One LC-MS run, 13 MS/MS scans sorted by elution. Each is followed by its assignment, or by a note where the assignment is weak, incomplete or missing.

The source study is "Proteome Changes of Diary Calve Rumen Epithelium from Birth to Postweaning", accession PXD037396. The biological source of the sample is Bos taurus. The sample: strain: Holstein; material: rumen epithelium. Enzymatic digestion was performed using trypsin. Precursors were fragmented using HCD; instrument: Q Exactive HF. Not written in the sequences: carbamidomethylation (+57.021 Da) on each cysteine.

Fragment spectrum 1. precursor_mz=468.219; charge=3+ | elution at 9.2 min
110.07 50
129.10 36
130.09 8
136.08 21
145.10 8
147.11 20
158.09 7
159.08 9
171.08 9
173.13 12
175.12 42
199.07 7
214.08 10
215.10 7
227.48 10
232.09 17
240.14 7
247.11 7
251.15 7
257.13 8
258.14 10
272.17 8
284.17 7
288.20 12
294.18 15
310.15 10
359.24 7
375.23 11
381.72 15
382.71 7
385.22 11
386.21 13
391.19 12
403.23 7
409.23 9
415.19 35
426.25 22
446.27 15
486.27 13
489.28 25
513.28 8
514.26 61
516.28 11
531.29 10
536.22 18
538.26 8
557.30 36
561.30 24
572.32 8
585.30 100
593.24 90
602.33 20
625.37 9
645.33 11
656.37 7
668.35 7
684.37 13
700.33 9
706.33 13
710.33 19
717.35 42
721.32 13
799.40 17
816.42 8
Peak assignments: 175.12 (y1) | 288.20 (y2) | 375.23 (y3) | 489.28 (y4) | 158.09 (y1-NH3) | 572.32 (y5-CH4SO) | 310.15 (y5-NH3²⁺) | 110.07 (imm(H))
Proposed peptide: KNHEEEM(ox)NSLR
Reliability: 0.90
Explained intensity: 15%; Neutral mass: 1401.635 Da

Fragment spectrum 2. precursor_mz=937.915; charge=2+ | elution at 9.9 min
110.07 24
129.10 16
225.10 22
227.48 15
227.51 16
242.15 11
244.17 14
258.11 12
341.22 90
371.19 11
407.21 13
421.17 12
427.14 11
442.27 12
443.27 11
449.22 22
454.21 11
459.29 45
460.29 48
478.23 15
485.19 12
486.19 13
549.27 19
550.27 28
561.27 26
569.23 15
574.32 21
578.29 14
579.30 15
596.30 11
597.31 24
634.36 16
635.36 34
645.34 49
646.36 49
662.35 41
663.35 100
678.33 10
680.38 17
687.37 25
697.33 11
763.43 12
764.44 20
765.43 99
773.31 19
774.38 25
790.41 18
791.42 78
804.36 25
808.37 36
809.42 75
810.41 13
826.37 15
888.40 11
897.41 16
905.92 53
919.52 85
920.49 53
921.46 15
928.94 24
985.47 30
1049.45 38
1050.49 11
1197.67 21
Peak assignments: 449.22 (y4) | 645.34 (y6) | 1049.45 (y9) | 225.10 (b2) | 454.21 (b4) | 569.23 (b5) | 697.33 (b6) | 826.37 (b7) | 129.10 (y1-H2O) | 985.47 (y9-CH4SO) | 808.37 (b7-H2O) | 905.92 (precursor-CH4SO²⁺) | 110.07 (imm(H))
Proposed peptide: HSQTDKEPM(ox)CPVGMNK
Reliability: 0.90
Explained intensity: 19%; Neutral mass: 1873.815 Da

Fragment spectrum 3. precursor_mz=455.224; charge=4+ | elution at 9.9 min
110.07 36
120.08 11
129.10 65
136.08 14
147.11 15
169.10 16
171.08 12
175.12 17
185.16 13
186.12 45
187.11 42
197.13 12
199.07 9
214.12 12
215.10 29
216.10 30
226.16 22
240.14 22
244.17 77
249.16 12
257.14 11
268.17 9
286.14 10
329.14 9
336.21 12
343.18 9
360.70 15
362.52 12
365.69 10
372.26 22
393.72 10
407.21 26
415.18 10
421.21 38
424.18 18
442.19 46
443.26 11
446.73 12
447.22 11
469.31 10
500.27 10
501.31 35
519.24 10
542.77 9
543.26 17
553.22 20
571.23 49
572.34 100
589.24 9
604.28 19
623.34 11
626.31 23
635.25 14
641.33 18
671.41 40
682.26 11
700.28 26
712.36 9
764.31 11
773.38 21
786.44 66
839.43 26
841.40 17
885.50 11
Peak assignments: 147.11 (y1) | 244.17 (y2) | 372.26 (y3) | 501.31 (y4) | 572.34 (y5) | 671.41 (y6) | 336.21 (y6²⁺) | 786.44 (y7) | 393.72 (y7²⁺) | 885.50 (y8) | 443.26 (y8²⁺) | 500.27 (y9²⁺) | 589.24 (b5) | 129.10 (y1-H2O) | 226.16 (y2-H2O) | 199.07 (b2-H2O) | 442.19 (b4-H2O) | 571.23 (b5-H2O) | 700.28 (b6-H2O) | 286.14 (int DVA) | 415.18 (int DVAE)
Proposed peptide: ESKDEETNVDVAEKPK
Reliability: 0.99
Explained intensity: 47%; Neutral mass: 1816.867 Da

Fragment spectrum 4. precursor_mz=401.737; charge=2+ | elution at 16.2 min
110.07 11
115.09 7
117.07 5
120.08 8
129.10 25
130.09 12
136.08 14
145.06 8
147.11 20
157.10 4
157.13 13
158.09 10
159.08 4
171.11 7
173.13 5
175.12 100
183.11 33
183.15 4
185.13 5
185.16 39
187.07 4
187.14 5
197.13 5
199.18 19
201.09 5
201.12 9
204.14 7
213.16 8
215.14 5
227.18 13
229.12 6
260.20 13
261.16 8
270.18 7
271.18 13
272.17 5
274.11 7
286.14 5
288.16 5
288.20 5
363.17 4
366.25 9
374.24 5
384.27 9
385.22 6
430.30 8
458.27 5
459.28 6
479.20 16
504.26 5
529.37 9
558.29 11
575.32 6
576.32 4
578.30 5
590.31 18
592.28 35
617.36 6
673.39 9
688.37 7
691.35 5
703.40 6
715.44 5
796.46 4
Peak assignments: 147.11 (y1) | 260.20 (y2) | 430.30 (y4) | 529.37 (y5) | 715.44 (y7) | 145.06 (b2) | 274.11 (b3) | 129.10 (y1-H2O) | 130.09 (y1-NH3) | 117.07 (a2)
Proposed peptide: SGEVAVLK
Reliability: 0.55
Alternatives: SADVILGK (0.30)
Neutral mass: 801.459 Da

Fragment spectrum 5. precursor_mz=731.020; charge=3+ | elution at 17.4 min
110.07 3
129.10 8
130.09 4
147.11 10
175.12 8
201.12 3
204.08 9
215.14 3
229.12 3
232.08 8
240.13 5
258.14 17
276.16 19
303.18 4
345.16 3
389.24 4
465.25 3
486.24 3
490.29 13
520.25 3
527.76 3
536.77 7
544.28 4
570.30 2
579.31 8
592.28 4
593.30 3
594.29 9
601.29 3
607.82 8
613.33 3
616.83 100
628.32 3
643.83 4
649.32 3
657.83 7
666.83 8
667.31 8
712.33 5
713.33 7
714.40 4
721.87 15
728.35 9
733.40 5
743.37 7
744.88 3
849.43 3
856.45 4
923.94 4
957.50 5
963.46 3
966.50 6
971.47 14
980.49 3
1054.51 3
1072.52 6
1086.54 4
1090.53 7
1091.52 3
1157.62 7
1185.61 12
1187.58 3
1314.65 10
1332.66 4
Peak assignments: 147.11 (y1) | 628.32 (y5) | 966.50 (y8) | 744.88 (y12²⁺) | 923.94 (y15²⁺) | 980.49 (y16²⁺) | 232.08 (b2) | 345.16 (b3) | 129.10 (y1-H2O) | 130.09 (y1-NH3) | 258.14 (y2-NH3) | 971.47 (y16-H2O²⁺) | 204.08 (a2) | 110.07 (imm(H))
Proposed peptide: CALGWDHQEKPQLHESQK
Reliability: 0.90
Explained intensity: 20%; Neutral mass: 2190.038 Da

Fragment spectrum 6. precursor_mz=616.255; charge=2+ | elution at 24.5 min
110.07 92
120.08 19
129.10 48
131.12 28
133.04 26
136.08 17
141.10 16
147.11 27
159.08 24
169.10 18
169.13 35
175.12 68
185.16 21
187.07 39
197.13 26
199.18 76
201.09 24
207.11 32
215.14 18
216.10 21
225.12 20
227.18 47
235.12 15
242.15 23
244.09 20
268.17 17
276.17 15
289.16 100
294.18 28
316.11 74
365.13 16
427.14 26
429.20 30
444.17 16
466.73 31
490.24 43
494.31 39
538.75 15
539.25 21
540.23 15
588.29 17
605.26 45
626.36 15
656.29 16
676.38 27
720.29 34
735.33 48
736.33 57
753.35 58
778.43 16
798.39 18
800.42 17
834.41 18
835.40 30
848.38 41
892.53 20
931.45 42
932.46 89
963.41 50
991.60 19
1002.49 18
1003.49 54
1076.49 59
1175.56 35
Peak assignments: 147.11 (y1) | 294.18 (y2) | 187.07 (b2) | 129.10 (y1-H2O) | 159.08 (a2) | 120.08 (imm(F)) | 133.04 (imm(C(cam)))
Proposed peptide: EGSCNDFQFK
Reliability: 0.90
Explained intensity: 10%; Neutral mass: 1230.495 Da

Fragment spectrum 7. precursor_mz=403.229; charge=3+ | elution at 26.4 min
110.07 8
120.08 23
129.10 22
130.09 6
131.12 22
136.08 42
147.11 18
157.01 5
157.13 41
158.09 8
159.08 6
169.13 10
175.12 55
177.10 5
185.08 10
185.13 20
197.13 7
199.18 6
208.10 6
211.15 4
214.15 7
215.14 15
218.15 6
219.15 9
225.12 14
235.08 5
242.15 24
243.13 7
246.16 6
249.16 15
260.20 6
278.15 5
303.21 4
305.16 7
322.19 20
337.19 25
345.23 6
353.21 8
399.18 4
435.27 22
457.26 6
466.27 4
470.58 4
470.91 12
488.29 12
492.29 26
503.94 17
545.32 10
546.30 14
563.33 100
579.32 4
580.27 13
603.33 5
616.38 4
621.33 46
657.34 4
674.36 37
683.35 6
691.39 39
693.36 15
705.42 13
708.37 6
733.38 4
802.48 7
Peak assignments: 147.11 (y1) | 278.15 (y2) | 488.29 (y4) | 616.38 (y5) | 802.48 (y7) | 466.27 (y8²⁺) | 129.10 (y1-H2O) | 130.09 (y1-NH3) | 457.26 (y8-H2O²⁺) | 249.16 (a2) | 136.08 (imm(Y))
Proposed peptide: YLESVKPLMK
Reliability: 0.90
Explained intensity: 15%; Neutral mass: 1206.665 Da

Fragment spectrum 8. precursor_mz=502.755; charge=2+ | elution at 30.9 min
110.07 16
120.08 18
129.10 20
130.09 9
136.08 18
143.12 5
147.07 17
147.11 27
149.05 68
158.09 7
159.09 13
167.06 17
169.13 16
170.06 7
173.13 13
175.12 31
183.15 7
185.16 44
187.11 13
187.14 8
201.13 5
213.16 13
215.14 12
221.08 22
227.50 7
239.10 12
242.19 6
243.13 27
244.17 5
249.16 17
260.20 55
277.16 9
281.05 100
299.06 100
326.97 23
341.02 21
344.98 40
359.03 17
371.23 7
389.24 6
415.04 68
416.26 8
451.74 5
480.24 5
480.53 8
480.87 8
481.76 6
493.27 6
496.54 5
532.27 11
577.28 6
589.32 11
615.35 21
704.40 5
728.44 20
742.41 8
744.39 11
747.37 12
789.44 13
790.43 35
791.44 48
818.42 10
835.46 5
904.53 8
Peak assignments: 175.12 (y1) | 577.28 (y4) | 747.37 (y6) | 818.42 (y7) | 158.09 (y1-NH3) | 159.09 (imm(W))
Proposed peptide: WAAVLECR
Reliability: 0.80
Alternatives: other (0.20)
Neutral mass: 1003.495 Da

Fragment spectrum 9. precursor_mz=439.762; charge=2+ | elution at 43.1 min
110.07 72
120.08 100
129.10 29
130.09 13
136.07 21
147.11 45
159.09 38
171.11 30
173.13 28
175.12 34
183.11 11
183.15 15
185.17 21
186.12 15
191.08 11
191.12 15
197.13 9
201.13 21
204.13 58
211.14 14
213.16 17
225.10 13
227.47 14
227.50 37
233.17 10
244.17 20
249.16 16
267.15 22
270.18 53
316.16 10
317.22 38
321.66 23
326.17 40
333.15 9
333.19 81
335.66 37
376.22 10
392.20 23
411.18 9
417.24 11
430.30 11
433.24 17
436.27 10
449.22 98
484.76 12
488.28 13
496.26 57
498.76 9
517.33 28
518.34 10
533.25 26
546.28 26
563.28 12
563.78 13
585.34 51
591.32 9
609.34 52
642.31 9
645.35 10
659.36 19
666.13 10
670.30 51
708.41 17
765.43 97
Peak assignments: 147.11 (y1) | 333.19 (y2) | 496.26 (y3) | 609.34 (y4) | 708.41 (y5) | 765.43 (y6) | 171.11 (b2) | 270.18 (b3) | 129.10 (y1-H2O) | 130.09 (y1-NH3) | 316.16 (y2-NH3) | 376.22 (int VLY) | 433.24 (int GVLY) | 136.07 (imm(Y)) | 159.09 (imm(W))
Proposed peptide: LGVLYWK
Reliability: 0.99
Explained intensity: 32%; Neutral mass: 877.509 Da

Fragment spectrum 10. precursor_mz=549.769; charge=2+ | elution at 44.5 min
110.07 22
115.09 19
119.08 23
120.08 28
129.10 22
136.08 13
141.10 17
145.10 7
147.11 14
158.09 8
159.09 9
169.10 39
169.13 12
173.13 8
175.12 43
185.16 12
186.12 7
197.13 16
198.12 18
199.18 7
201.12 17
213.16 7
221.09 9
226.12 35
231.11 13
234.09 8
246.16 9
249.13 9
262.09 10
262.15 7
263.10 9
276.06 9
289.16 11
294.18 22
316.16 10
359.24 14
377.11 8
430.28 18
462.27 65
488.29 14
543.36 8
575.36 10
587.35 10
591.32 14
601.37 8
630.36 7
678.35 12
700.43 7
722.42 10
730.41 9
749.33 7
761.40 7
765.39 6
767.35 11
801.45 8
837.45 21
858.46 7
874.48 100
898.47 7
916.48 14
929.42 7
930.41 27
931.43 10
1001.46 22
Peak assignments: 147.11 (y1) | 294.18 (y2) | 462.27 (y4) | 575.36 (y5) | 722.42 (y6) | 837.45 (y7) | 262.09 (b2) | 377.11 (b3) | 129.10 (y1-H2O) | 234.09 (a2) | 120.08 (imm(F))
Proposed peptide: TCDFLPAFK
Reliability: 0.99
Explained intensity: 22%; Neutral mass: 1097.523 Da

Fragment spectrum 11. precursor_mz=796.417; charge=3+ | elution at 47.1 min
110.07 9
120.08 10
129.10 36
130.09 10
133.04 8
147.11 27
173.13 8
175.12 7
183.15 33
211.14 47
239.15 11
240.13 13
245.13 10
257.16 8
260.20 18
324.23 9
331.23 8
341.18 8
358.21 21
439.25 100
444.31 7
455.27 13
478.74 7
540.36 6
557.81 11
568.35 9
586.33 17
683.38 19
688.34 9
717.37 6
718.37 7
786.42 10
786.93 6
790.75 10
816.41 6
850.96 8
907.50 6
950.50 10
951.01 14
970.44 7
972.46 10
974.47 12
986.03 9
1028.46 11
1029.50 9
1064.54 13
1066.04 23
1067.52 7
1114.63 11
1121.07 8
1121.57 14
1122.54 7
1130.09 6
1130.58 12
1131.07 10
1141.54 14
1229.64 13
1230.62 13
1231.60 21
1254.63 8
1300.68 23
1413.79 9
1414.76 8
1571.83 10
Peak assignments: 147.11 (y1) | 260.20 (y2) | 331.23 (y3) | 444.31 (y4) | 1114.63 (y10) | 557.81 (y10²⁺) | 1229.64 (y11) | 1300.68 (y12) | 1413.79 (y13) | 1571.83 (y15) | 786.42 (y15²⁺) | 950.50 (y18²⁺) | 986.03 (y19²⁺) | 1066.04 (y20²⁺) | 1130.09 (y21²⁺) | 257.16 (b2) | 688.34 (b6) | 816.41 (b7) | 974.47 (b9) | 972.46 (b18²⁺) | 1064.54 (b20²⁺) | 1121.07 (b21²⁺) | 129.10 (y1-H2O) | 130.09 (y1-NH3) | 1121.57 (y21-NH3²⁺) | 239.15 (b2-H2O) | 240.13 (b2-NH3) | 120.08 (b2-H2O²⁺) | 478.74 (b9-H2O²⁺) | 790.75 (precursor-NH3³⁺) | 133.04 (imm(C(cam))) | 951.01 (y18²⁺+i)
Proposed peptide: KQCASLQSAIADAEQRGELALK
Reliability: 0.99
Explained intensity: 45%; Neutral mass: 2386.229 Da

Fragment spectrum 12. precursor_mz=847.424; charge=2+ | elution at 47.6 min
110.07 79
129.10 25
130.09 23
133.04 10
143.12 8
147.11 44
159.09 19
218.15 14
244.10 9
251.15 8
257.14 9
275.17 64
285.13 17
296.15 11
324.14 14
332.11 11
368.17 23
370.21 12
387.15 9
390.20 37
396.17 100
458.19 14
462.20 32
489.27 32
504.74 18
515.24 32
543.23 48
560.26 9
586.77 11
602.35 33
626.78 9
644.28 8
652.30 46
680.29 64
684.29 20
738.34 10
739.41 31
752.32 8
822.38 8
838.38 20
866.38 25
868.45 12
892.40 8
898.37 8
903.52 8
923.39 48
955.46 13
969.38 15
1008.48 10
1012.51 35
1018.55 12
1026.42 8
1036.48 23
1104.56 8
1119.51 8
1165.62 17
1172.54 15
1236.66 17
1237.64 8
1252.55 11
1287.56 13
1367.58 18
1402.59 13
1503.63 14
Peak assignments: 903.52 (y8) | 1018.55 (y9) | 1165.62 (y10) | 1236.66 (y11) | 387.15 (b3) | 458.19 (b4) | 1119.51 (b10)
Proposed peptide: (ac)-TDQAAFDTNIVTVTR
Reliability: 0.90
Explained intensity: 6%; Neutral mass: 1692.833 Da

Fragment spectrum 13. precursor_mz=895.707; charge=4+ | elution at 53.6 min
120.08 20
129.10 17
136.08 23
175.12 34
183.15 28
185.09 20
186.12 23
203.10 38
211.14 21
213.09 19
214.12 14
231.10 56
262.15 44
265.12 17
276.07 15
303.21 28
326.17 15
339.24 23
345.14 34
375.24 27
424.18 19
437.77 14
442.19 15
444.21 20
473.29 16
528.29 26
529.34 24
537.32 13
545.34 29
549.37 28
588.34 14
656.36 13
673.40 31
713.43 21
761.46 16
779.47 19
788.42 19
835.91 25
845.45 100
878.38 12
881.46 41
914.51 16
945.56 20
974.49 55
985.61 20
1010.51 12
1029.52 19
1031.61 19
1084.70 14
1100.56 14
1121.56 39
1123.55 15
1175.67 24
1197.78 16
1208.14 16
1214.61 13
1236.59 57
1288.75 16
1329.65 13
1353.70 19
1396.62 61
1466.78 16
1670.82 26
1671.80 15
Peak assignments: 175.12 (y1) | 303.21 (y2) | 713.43 (y6) | 914.51 (y8) | 1029.52 (y9) | 1100.56 (y10) | 1214.61 (y11) | 1329.65 (y12) | 1670.82 (y15) | 835.91 (y15²⁺) | 231.10 (b2) | 345.14 (b3) | 444.21 (b4) | 656.36 (b6) | 213.09 (b2-H2O) | 203.10 (a2) | 136.08 (imm(Y))
Proposed peptide: TENVLVDEPLIHATTYIPLMDNADSNPVVDKR
Reliability: 0.90
Explained intensity: 26%; Neutral mass: 3578.799 Da
Probable co-eluting peptide: ETPLKPIPVEALCDFEGDQGLISR, charge 3, m/z 895.45; its peaks: 262.15 (y2) | 375.24 (y3) | 545.34 (y5) | 673.40 (y6) | 779.47 (b7) | 788.42 (y7) | 845.45 (y8) | 974.49 (y9) | 1121.56 (y10) | 1175.67 (b11) | 1236.59 (y11) | 1288.75 (b12) | 1396.62 (y12)